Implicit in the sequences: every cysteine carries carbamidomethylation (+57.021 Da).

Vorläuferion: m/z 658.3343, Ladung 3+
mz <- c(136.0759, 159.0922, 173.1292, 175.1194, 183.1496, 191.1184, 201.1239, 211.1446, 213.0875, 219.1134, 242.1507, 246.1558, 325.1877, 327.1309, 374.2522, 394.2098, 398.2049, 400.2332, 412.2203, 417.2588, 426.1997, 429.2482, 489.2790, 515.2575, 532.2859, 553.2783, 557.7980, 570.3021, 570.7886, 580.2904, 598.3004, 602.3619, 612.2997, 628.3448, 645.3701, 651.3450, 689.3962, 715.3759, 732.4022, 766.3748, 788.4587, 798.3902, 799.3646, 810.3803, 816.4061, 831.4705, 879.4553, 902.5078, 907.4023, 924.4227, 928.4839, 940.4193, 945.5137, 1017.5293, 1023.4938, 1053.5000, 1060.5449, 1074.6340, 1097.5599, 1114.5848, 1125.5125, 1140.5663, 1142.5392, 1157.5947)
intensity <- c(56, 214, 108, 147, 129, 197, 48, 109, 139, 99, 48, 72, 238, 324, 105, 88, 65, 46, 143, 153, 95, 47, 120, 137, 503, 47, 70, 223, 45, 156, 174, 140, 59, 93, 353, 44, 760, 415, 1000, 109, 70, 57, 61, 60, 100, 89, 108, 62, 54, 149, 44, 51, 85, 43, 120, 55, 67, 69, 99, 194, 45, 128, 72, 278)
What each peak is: 175.1194 y1 | 246.1558 y2 | 417.2588 y3 | 532.2859 y4 | 645.3701 y5 | 732.4022 y6 | 831.4705 y7 | 945.5137 y8 | 1060.5449 y9 | 1157.5947 y10 | 219.1134 b2 | 429.2482 b4 | 816.4061 b7 | 1142.5392 b10 | 400.2332 y3-NH3 | 515.2575 y4-NH3 | 628.3448 y5-NH3 | 715.3759 y6-NH3 | 928.4839 y8-NH3 | 1140.5663 y10-NH3 | 570.7886 y10-NH3++ | 798.3902 b7-H2O | 1125.5125 b10-NH3 | 191.1184 a2 | 173.1292 internal SL-CO | 183.1496 internal PL-CO | 201.1239 internal SL | 211.1446 internal PL | 213.0875 internal PD | 325.1877 internal PLN | 327.1309 internal PDN | 412.2203 internal PLNS | 426.1997 internal PDNV | 598.3004 internal PLNSW | 159.0922 Imm-W
Proposed peptide: FAPLNSWPDNVSLDK[+43.0058]AR
Match probability: 90%
Formula: C88H133N25O27; Theoretical neutral mass: 1971.9803 Da; Precursor mass error: +0.4 ppm; Bond coverage: 12 of 16; Observed mass: 1971.981 Da

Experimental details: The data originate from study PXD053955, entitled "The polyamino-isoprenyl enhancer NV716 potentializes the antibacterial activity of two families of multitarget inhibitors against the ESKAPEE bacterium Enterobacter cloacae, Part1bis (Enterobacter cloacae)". Organism(s): Enterobacter cloacae. Sample details: strain: ATCC 23355; material: cell lysate; extract: streptavidin enrichment of click-labelled proteins. Digestion protease: trypsin. Source instrument: Q Exactive Plus. These are deconvoluted peaks, so an ion of higher charge, the precursor included, can appear at its 1+ m/z.